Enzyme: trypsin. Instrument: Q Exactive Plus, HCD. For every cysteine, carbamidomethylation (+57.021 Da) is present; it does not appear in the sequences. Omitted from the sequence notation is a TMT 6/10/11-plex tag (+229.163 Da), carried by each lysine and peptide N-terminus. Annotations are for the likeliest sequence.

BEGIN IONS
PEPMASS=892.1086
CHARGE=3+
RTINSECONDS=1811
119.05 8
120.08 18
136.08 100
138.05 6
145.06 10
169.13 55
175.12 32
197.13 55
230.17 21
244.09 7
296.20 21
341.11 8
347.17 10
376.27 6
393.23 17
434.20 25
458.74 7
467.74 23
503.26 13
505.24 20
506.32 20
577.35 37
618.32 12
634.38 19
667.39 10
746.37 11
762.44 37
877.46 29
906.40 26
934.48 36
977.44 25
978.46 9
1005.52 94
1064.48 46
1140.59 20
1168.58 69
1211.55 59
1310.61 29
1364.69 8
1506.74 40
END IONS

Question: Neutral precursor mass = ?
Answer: 2673.304 Da = 3 × (m/z − 1.00728).

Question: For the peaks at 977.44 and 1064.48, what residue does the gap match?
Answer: The residue mass of serine (S) is 87.03, which matches the gap of 87.04.

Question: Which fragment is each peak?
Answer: 175.12 y1 +R; 347.17 y3 +GD; 434.20 y4 +S; 505.24 y5 +A; 618.32 y6 +L; 746.37 y7 +Q; 906.40 y8 +C; 977.44 y9 +A; 1064.48 y10 +S; 1211.55 y11 +F; 1310.61 y12 +V; 1506.74 y14 +PV; 393.23 b1 +Y; 506.32 b2 +L; 577.35 b3 +A; 634.38 b4 +G; 762.44 b5 +Q; 877.46 b6 +N[Deamidated]; 934.48 b7 +G; 1005.52 b8 +A; 1168.58 b9 +Y; 1140.59 a9; 145.06 int. SG; 169.13 int. PV-CO; 197.13 int. PV; 244.09 int. QN[Deamidated]; 296.20 int. PVV; 120.08 immonium F; 136.08 immonium Y; 230.17 cleaved tag

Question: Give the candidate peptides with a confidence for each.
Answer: YLAGQN[Deamidated]GAYPVVFSACQLASGDR
Assignment confidence: confident, 99%

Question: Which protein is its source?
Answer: Armadillo repeat containing 6 (ARMC6, A0A8V1AHQ0), residues 142 to 164.

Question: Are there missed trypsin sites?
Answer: No, none.

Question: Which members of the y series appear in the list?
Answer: y1, y3, y4, y5, y6, y7, y8, y9, y10, y11, y12 and y14.

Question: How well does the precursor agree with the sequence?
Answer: The calculated m/z equals 892.1093; accordingly, the error equals -0.8 ppm.